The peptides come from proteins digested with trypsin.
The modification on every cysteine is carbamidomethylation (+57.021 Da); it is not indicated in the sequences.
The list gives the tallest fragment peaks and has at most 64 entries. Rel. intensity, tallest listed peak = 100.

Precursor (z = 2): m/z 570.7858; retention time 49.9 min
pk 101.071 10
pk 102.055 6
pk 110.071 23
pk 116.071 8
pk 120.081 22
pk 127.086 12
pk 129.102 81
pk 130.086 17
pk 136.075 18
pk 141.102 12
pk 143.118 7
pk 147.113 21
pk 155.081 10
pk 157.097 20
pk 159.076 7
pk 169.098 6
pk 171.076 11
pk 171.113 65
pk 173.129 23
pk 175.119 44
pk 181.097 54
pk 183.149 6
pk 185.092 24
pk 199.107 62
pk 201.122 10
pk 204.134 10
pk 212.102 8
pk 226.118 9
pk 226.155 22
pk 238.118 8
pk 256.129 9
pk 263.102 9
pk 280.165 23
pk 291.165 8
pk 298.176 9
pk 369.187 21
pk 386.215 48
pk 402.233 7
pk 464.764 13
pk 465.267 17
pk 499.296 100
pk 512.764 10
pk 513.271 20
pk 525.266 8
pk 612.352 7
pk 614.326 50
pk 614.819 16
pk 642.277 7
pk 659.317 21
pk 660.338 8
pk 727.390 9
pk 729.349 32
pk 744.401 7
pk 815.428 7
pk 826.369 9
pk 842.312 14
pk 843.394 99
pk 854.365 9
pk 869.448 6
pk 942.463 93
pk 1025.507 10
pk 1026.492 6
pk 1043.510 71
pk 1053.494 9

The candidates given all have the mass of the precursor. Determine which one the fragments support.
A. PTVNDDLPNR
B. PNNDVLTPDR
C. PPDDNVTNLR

Candidate A. Compare the matched b and y ions: 11 for A, 4 for B and 2 for C.

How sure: 99%
Peak annotations:
- a2, 171.11
- int. TV-CO, 173.13
- y1, 175.12
- b2-H2O, 181.10
- b2, 199.11
- int. TV, 201.12
- int. PN, 212.10
- b3-H2O, 280.17
- b3, 298.18
- y3-NH3, 369.19
- y3, 386.22
- y4, 499.30
- y5, 614.33
- b6, 642.28
- y6, 729.35
- y7-NH3, 826.37
- y7, 843.39
- y8, 942.46
- y9-H2O, 1025.51
- y9-NH3, 1026.49
- y9, 1043.51